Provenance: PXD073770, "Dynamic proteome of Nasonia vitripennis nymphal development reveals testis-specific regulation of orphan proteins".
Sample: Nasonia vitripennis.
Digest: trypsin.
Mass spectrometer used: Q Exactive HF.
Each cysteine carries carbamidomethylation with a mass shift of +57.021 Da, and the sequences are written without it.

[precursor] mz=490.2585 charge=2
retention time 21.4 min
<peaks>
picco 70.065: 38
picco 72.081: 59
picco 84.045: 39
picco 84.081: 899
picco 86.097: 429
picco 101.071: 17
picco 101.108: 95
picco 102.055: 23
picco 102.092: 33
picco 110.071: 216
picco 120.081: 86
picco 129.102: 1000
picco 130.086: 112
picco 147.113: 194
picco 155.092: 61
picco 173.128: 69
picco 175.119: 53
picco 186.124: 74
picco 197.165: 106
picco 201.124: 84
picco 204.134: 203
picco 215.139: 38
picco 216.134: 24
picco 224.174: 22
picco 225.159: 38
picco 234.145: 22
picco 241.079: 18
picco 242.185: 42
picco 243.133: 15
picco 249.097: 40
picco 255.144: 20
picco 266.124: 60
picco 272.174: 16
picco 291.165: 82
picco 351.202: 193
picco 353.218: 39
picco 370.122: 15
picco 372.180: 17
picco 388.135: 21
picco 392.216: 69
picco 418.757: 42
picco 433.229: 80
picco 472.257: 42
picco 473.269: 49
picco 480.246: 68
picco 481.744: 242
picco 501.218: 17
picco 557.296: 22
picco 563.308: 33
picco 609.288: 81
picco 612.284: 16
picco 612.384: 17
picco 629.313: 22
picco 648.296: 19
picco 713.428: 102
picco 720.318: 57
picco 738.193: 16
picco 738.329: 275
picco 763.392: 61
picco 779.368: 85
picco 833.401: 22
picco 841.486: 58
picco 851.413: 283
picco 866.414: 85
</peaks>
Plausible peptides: {"KLEEEFGK": "99%"}
Mods: none
Theoretical neutral mass: 978.5022 Da
Mass error: +0.2 ppm
Matched intensity: 71%
Cleavages seen: 7 of 7
Source protein: Uncharacterized protein (A0A7M7H3I1)
Residues: 90-97
Order taken from the database: none
Assigned peaks: immonium E-18 = 84.045, immonium K-17 = 84.081, immonium L/I = 86.097, a1 = 101.108, immonium E = 102.055, immonium F = 120.081, y1-18 = 129.102, y1-17 = 130.086, y1 = 147.113, y2-18 = 186.124, y2 = 204.134, b2-18 = 224.174, b2-17 = 225.159, b2 = 242.185, y3 = 351.202, b3-18 = 353.218, internal-EEE-18 = 370.122, internal-EEE = 388.135, y4 = 480.246, precursor-17^2 = 481.744, internal-LEEE = 501.218, y5 = 609.288, b5-17 = 612.284, b5 = 629.313, y6-18 = 720.318, y6 = 738.329, b7 = 833.401, y7 = 851.413